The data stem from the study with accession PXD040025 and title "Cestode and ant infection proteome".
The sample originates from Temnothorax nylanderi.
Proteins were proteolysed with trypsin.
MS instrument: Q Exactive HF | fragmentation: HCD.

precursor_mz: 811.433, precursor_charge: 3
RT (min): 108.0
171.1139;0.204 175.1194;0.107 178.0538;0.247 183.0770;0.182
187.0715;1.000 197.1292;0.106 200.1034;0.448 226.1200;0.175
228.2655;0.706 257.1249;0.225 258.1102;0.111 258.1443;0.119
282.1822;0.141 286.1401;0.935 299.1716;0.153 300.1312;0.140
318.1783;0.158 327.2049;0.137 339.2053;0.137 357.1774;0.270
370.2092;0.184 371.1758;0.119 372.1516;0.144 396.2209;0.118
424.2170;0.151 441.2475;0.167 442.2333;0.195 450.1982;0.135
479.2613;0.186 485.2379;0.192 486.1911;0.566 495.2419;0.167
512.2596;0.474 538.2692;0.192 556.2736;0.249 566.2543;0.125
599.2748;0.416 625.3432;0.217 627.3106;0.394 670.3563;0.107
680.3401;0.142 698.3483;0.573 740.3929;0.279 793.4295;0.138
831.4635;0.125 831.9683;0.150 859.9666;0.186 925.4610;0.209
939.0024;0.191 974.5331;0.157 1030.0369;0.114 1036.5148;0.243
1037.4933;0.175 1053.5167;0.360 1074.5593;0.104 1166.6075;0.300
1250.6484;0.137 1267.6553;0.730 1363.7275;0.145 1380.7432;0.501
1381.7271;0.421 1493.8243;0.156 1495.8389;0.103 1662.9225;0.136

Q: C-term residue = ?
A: Lysine (K).

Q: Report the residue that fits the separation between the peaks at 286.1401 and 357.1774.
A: The observed gap, 71.0373, agrees with the residue mass of alanine (A), 71.0371.

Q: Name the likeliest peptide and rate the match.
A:
1) DAVAQAGTGPALLTIQNWLH(+57.02)NGK (confidence 90%)

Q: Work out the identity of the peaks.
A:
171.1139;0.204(internal AV) 175.1194;0.107(n/a) 178.0538;0.247(n/a) 183.0770;0.182(n/a)
187.0715;1.000(b2) 197.1292;0.106(n/a) 200.1034;0.448(internal AQ) 226.1200;0.175(internal GPA)
228.2655;0.706(n/a) 257.1249;0.225(internal QAG) 258.1102;0.111(n/a) 258.1443;0.119(a3)
282.1822;0.141(internal PAL) 286.1401;0.935(b3) 299.1716;0.153(internal VAQ) 300.1312;0.140(n/a)
318.1783;0.158(y3) 327.2049;0.137(n/a) 339.2053;0.137(internal GPAL) 357.1774;0.270(b4)
370.2092;0.184(internal AVAQ) 371.1758;0.119(n/a) 372.1516;0.144(n/a) 396.2209;0.118(n/a)
424.2170;0.151(n/a) 441.2475;0.167(n/a) 442.2333;0.195(n/a) 450.1982;0.135(n/a)
479.2613;0.186(n/a) 485.2379;0.192(b5) 486.1911;0.566(n/a) 495.2419;0.167(n/a)
512.2596;0.474(y4) 538.2692;0.192(b6-H2O) 556.2736;0.249(b6) 566.2543;0.125(n/a)
599.2748;0.416(n/a) 625.3432;0.217(y5) 627.3106;0.394(n/a) 670.3563;0.107(n/a)
680.3401;0.142(n/a) 698.3483;0.573(n/a) 740.3929;0.279(n/a) 793.4295;0.138(n/a)
831.4635;0.125(y14²⁺) 831.9683;0.150(y14²⁺ isotope) 859.9666;0.186(y15²⁺) 925.4610;0.209(y7)
939.0024;0.191(y17²⁺) 974.5331;0.157(y18²⁺) 1030.0369;0.114(y19-NH3²⁺) 1036.5148;0.243(n/a)
1037.4933;0.175(n/a) 1053.5167;0.360(y8) 1074.5593;0.104(n/a) 1166.6075;0.300(y9)
1250.6484;0.137(n/a) 1267.6553;0.730(y10) 1363.7275;0.145(y11-NH3) 1380.7432;0.501(y11)
1381.7271;0.421(n/a) 1493.8243;0.156(y12) 1495.8389;0.103(n/a) 1662.9225;0.136(n/a)

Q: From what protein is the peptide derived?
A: Vitellogenin-3-like (LOC112462905, A0A6J1QVR6, Temnothorax curvispinosus), residues 225 to 247 (not unique: other genes encoding it, 1).